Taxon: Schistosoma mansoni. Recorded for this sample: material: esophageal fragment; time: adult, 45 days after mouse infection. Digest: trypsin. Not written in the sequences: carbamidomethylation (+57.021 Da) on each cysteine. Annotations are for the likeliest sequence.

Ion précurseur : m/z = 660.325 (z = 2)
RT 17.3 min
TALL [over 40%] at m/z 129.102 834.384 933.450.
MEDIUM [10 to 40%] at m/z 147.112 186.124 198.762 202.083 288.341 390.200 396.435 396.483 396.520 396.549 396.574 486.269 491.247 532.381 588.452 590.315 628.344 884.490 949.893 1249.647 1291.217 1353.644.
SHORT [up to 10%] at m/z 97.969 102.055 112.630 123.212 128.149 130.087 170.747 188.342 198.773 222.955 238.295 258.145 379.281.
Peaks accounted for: y1 +K (147.112); y3 +NE (390.200); y4 +T (491.247); y5 +V (590.315); y7 +DE (834.384); y8 +V (933.450); b2 +SN (202.083); b5 +GKV (486.269); y1-H2O (129.102); y1-NH3 (130.087); y2-H2O (258.145); imm(E) (102.055)
Ranked matches: {"SNGKVDEVTNEK": "99%"}
Modified residues: none; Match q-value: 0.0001; From protein: ATP-diphosphohydrolase 1 (ATPDase1, Q7YTA4); Protein positions: 98-109; Organism: Schistosoma mansoni; Precursor neutral mass: 1318.635 Da; Residues whose order the peaks leave open: S1-N2, G3-K4, D6-E7, N10-E11